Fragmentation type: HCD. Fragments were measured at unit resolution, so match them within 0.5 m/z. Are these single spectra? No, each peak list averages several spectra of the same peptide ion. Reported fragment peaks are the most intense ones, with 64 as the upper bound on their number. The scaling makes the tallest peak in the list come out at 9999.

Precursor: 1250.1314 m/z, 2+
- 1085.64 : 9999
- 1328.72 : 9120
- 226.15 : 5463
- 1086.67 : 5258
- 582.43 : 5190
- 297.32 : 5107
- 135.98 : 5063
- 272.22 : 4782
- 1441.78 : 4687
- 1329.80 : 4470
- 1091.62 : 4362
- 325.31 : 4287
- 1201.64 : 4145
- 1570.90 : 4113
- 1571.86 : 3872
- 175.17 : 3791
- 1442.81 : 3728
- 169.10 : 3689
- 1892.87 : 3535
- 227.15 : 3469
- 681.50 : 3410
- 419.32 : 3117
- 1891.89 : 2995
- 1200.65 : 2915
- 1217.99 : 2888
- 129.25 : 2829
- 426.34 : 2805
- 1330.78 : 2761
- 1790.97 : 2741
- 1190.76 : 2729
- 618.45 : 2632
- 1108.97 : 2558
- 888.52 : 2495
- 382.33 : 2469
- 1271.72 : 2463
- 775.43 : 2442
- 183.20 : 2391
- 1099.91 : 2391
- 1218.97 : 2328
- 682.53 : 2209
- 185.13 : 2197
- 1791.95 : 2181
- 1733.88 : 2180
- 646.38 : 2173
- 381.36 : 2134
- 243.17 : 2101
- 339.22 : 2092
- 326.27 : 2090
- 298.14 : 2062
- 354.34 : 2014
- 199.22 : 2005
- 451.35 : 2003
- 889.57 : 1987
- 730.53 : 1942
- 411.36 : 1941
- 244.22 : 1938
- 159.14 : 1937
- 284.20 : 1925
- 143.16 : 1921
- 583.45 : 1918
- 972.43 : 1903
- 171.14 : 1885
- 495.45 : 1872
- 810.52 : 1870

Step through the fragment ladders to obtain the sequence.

The neutral mass of the precursor (m/z 1250.1314, 2+) is 2498.248 Da.

y ladder, starting at 19.018 for water plus a proton, read from the C-terminus:
y1 175.17: +156.15 = R
y2 272.22: +97.05 = P
y3 419.32: +147.10 = F
y4 582.43: +163.11 = Y
y5 681.50: +99.07 = V
y6 810.52: +129.02 = E
y? 1085.64: +275.12 = tentatively F + K/Q, or K/Q + M(+15.99), order unknown
y? 1200.65: +115.01 = D
y? 1271.72: +71.07 = A
y? 1328.72: +57.00 = G
y? 1441.78: +113.06 = L/I
y? 1570.90: +129.12 = E
y? 1733.88: +162.98 = Y
y? 1790.97: +57.09 = G
y? 1891.89: +100.92 = T
Gap between the last y ion and the whole peptide (MH+): 607.37 = an unresolved gap

b series from the N-terminal end, starting value H+ (1.007):
b2 171.14: +170.13 = tentatively A + V, or G + L/I, order unknown
b3 284.20: +113.06 = L/I
b4 381.36: +97.16 = P

b 381.36 plus y 1891.89 differs from the neutral mass plus two protons by 227.01 = tentatively A + R, or K/Q + V, or L/I + N, order unknown

The steps fix [170.13]LP[227.01]TGYELGAD[275.12]EVYFPR, where a mass stands for residues that they leave open. Leu and Ile weigh the same, so both are written L.

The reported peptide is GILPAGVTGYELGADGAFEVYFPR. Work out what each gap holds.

GI accounts for the 170.13 gap (calc. 170.106).
AGV accounts for the 227.01 gap (calc. 227.127).
GAF accounts for the 275.12 gap (calc. 275.127).
Calculated mass 2498.248 Da; observed 2498.248 Da.

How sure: very strong
Ions assigned:
* 135.98 = imm Y
* 143.16 = a2+
* 171.14 = b2+
* 175.17 = y1+
* 272.22 = y2+
* 284.20 = b3+
* 381.36 = b4+
* 419.32 = y3+
* 582.43 = y4+
* 583.45 = y4+ isotope
* 681.50 = y5+
* 810.52 = y6+
* 1085.64 = y9+
* 1086.67 = y9+ isotope
* 1200.65 = y10+
* 1271.72 = y11+
* 1328.72 = y12+
* 1329.80 = y12+ isotope
* 1441.78 = y13+
* 1442.81 = y13+ isotope
* 1570.90 = y14+
* 1571.86 = y14+ isotope
* 1733.88 = y15+
* 1790.97 = y16+
* 1791.95 = y16+ isotope
* 1891.89 = y17+
* 1892.87 = y17+ isotope